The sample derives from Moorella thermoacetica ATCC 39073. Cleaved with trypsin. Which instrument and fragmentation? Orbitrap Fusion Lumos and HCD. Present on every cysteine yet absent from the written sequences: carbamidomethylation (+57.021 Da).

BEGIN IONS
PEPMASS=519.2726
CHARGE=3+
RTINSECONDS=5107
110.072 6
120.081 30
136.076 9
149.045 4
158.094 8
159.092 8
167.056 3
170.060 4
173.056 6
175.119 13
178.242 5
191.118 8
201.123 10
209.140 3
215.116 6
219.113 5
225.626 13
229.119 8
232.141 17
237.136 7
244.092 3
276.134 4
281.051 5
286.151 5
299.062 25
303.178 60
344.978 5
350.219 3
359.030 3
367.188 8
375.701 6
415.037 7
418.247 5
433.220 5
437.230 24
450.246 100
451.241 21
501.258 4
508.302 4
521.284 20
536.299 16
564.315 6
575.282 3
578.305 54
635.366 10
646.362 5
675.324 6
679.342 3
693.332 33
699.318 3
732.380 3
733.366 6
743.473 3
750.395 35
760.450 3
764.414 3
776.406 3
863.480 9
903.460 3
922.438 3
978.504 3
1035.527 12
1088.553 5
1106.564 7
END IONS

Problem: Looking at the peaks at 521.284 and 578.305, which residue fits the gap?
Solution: The separation is 57.021, consistent with glycine (G) at residue mass 57.021.

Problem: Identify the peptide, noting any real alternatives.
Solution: WLHVVDLDGAFAGR (firm)

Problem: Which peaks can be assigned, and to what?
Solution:
immonium H	110.07
immonium F	120.08
y1-NH3+	158.09
immonium W	159.09
int DG	173.06
y1+	175.12
int AF-CO	191.12
int DL-CO	201.12
int HV-CO	209.14
y2-NH3+	215.12
int AF	219.11
y4++	225.63
int DL	229.12
y2+	232.14
int HV	237.14
int DGA	244.09
int GAF	276.13
y3-NH3+	286.15
y3+	303.18
int LHV	350.22
b6++	375.70
y4-NH3+	433.22
b3+	437.23
y4+	450.25
a4+	508.30
y5+	521.28
b4+	536.30
y6+	578.31
b5+	635.37
y7-H2O+	675.32
y7+	693.33
b6-H2O+	732.38
b6+	750.40
b7+	863.48
b8+	978.50
b9+	1035.53
b10-H2O+	1088.55
b10+	1106.56

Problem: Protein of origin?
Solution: 1-(5-phosphoribosyl)-5-[(5-phosphoribosylamino)methylideneamino] imidazole-4-carboxamide isomerase (hisA, Q2RGW1), residues 46 to 59 (not unique: other genes encoding it, 1).

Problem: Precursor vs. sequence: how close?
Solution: Against the calculated m/z of 519.2720, the error is +1.1 ppm.

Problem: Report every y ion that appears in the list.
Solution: y1, y2, y3, y4, y5, y6 and y7.

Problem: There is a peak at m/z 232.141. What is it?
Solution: mz=232.141; ion=y2+; description=the last 2 residues (GR), charge 1+